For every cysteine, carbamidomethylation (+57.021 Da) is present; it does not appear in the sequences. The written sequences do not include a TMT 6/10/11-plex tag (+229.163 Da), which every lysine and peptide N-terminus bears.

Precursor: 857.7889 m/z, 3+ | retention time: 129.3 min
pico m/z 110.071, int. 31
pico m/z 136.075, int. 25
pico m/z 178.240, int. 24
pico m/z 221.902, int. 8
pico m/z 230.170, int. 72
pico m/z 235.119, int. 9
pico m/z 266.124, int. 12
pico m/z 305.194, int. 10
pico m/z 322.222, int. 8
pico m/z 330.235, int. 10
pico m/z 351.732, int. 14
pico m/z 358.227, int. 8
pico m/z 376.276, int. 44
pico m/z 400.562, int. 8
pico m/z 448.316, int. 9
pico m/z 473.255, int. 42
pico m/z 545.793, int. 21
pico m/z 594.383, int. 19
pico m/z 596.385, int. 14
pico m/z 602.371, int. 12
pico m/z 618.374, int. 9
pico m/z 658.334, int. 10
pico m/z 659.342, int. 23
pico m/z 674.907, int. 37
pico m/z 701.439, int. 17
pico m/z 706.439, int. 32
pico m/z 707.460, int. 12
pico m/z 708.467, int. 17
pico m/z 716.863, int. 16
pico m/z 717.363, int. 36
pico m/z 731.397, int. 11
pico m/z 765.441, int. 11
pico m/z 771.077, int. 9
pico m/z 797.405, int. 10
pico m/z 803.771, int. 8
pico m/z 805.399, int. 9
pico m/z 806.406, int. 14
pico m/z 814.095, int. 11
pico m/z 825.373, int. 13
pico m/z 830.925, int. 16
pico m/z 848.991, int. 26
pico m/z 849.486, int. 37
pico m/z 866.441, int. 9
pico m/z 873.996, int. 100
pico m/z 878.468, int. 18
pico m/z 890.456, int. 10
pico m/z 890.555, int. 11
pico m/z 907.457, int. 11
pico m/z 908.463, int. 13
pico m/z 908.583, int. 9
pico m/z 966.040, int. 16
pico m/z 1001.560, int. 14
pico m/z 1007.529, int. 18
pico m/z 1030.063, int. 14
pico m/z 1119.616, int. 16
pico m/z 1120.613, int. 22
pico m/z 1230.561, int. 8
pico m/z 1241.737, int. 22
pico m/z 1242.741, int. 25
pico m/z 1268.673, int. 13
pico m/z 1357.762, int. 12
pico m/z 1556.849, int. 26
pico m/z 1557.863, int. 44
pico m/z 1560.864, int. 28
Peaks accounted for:
  825.373 y8
  731.397 b5
  878.468 b6
  674.907 b8 2+
  873.996 b12 2+
  966.040 b14 2+
  1001.560 b15 2+
  1030.063 b16 2+
  266.124 int AGH
  110.071 imm. H
  230.170 tag ion
Call: AMEGIFIKPSVDPSAGHDEL 0.90
PTMs: only the fixed ones
Theoretical neutral mass: 2570.3456 Da
Error: -0.3 ppm
Taxon: Felis catus
Precursor neutral mass: 2570.345 Da
Order not fixed by the main ion series: A1-I5, I7-K8, P9-D12, P13-S14, H17-L20

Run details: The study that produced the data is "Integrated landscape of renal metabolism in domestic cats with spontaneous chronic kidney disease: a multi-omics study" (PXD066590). Biological source: Felis catus. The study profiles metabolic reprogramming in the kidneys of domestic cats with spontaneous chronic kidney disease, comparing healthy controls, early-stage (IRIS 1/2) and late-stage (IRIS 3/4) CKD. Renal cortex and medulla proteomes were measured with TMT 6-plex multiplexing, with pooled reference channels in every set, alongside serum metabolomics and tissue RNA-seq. The sample: material: kidney medulla. The protease here was trypsin. The instrument in this experiment was Orbitrap Fusion Lumos.